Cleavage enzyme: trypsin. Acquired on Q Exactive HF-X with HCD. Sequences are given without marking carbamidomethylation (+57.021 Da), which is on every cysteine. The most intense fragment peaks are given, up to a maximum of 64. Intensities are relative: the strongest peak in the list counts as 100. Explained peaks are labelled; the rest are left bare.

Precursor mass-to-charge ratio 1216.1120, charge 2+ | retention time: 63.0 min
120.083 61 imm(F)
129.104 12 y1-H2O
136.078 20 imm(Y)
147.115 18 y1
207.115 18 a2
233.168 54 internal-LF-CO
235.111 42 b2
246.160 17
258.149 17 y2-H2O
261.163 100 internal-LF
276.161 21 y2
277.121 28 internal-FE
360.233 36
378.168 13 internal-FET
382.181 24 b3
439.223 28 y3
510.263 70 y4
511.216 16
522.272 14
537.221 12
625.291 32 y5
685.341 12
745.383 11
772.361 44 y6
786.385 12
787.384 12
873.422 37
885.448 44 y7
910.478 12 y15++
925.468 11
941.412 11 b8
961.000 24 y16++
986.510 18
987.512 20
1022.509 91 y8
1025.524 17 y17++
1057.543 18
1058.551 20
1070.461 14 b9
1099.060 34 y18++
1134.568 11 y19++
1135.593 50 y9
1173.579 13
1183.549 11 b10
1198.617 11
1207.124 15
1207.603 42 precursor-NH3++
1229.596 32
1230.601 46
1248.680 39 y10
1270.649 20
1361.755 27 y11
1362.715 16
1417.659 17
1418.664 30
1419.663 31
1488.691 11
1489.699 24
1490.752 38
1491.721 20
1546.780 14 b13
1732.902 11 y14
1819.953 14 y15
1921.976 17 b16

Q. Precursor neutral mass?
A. 2430.209 Da, obtained as 2 × (m/z − 1.00728).

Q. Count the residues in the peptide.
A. The peptide is 20 residues long.

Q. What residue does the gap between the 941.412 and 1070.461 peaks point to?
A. Gap of 129.049 observed, consistent with residue mass 129.043 for glutamate (E).

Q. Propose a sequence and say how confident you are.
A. YAFETSNQELLLHLFDAYEK 0.99

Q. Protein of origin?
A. Glycine--tRNA ligase alpha subunit (glyQ, A0A2R7ZZY6, Carnobacterium divergens), residues 203 to 222.

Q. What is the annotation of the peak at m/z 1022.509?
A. The ion y8 accounts for m/z 1022.509: the last 8 residues (HLFDAYEK), charge 1+.